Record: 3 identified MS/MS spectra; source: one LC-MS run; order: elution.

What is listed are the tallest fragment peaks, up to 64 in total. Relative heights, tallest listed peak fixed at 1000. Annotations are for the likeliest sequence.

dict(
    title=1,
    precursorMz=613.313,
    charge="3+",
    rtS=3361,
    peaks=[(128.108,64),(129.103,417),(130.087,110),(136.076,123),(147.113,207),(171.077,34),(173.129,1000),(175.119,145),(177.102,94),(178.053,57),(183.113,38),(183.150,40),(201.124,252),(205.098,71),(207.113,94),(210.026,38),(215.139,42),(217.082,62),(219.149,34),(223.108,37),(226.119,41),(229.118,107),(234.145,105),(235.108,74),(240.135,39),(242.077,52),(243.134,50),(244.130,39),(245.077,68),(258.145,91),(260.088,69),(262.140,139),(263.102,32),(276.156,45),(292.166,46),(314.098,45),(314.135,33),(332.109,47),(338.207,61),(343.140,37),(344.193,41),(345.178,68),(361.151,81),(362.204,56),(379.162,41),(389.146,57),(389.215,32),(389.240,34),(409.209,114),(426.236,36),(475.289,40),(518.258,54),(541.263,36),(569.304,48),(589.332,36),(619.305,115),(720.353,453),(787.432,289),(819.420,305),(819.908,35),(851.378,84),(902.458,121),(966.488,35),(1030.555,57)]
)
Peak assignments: 147.11: y1, 234.15: y2, 362.20: y3, 475.29: y4, 589.33: y5, 787.43: y7, 902.46: y8, 1030.56: y9, 201.12: b2, 129.10: y1-H2O, 130.09: y1-NH3, 344.19: y3-H2O, 345.18: y3-NH3, 183.11: b2-H2O, 173.13: a2, 217.08: ES internal, 229.12: LD internal, 244.13: KD internal, 245.08: DE internal, 292.17: YK internal, 314.10: DES-H2O internal, 314.14: DPT internal, 332.11: DES internal, 426.24: PTNL internal, 136.08: imm. Y
Candidate: TVLDESYKDPTNLQSK, probability 99%
Matched intensity: 53%

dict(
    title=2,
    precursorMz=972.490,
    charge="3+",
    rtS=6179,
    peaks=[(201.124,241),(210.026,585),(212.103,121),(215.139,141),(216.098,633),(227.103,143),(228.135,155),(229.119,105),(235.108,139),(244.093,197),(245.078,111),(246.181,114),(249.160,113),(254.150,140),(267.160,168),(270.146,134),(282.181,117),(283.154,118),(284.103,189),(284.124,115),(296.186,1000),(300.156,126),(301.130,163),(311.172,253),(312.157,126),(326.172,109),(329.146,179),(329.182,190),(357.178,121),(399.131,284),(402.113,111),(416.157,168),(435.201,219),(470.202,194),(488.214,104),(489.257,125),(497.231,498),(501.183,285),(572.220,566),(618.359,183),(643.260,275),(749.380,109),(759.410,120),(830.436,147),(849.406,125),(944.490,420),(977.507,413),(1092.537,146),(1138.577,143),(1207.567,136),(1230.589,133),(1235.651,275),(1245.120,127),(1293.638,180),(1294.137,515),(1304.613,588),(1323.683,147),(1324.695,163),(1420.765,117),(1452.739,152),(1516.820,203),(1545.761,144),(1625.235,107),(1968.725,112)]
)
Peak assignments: 246.18: y2, 618.36: y5, 830.44: y7, 977.51: y8, 489.26: y8²⁺, 1245.12: y21²⁺, 1293.64: y22²⁺, 216.10: b2, 329.18: b3, 311.17: b3-H2O, 312.16: b3-NH3, 1294.14: y22²⁺ iso1
Candidate: NTLPSNETLKQELQPDEFPDRSEVK isolated at M+1, probability 90%
Matched intensity: 22%

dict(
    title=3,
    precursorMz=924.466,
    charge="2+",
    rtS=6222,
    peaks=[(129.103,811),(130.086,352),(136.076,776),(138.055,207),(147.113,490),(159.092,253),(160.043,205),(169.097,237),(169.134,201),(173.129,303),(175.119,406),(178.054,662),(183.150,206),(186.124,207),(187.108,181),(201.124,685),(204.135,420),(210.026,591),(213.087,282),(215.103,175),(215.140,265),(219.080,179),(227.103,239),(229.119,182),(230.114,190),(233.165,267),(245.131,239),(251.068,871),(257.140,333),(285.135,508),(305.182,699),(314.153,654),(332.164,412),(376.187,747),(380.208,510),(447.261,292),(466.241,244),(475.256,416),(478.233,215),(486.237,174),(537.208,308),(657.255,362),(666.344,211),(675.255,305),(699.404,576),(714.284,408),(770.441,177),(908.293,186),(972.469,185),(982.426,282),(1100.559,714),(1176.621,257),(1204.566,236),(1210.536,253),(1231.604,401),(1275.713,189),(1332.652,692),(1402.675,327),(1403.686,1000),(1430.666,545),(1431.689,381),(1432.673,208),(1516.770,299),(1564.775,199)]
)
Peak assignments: 147.11: y1, 204.14: y2, 305.18: y3, 666.34: y6, 1100.56: y10, 1231.60: y11, 1332.65: y12, 1403.69: y13, 1516.77: y14, 201.12: b2, 332.16: b3, 1430.67: b13, 129.10: y1-H2O, 130.09: y1-NH3, 186.12: y2-H2O, 187.11: y2-NH3, 314.15: b3-H2O, 173.13: a2, 1402.68: a13, 475.26: YITP internal, 136.08: imm. Y
Candidate: ISMLATMGYITPEITGK with a sodium ion in place of a proton (+21.982 Da) (unlocalised), probability 90%

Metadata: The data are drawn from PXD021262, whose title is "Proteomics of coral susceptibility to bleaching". Sample details: organism: Montipora capitata; material: coral tissue and skeletal matrix. The digesting enzyme was trypsin. The fragmentation method was HCD, and the measurements were made on Q Exactive.